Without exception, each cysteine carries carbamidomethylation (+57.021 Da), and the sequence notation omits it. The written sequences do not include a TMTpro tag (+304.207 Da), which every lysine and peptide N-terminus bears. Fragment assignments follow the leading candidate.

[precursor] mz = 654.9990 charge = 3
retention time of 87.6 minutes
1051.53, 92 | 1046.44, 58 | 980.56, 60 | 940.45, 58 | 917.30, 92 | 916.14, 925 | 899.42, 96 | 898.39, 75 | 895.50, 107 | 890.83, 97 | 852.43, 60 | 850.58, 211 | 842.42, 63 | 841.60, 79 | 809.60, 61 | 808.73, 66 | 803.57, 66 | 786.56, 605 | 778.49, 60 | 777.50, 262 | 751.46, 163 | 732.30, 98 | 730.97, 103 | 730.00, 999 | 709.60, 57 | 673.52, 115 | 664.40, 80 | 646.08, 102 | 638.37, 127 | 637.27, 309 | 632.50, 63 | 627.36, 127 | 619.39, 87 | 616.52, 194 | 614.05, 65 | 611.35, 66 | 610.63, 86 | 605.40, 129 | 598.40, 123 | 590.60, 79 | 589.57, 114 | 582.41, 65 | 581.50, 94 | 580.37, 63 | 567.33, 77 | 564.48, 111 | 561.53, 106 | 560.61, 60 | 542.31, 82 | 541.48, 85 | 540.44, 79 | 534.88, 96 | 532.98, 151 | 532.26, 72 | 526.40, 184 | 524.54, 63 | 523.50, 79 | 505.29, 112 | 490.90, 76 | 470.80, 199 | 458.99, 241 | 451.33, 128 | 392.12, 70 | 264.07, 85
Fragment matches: y2 = 264.07, y3 = 392.12, y4 = 505.29, b6(2+) = 534.88, b7(2+) = 616.52, b3 = 664.40, b8(2+) = 673.52, b9(2+) = 730.00, y6 = 732.30, b4 = 777.50, b4 M+1 = 778.49, b10(2+) = 786.56, b11-H2O(2+) = 841.60, b11(2+) = 850.58, y7 = 895.50, b12(2+) = 916.14, b5 = 940.45
Best match: ETELYQYNILQMN
Conf.: probable
Mass error: +1.1 ppm; Share of listed intensity explained: 47%; Bond coverage: 10 of 12

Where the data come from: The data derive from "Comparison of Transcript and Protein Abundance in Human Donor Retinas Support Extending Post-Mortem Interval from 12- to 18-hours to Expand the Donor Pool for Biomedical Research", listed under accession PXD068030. The sample was taken from Homo sapiens. Conditions of this sample: material: retina (macular punch inferior to fovea); mixed in multiplex: post-mortem interval 12 h and 18 h, 7 donors; fraction: high pH fraction 23% acetonitrile. The digestion used trypsin. Setup: Orbitrap Eclipse, CID. Fragment tolerance: 0.5 m/z.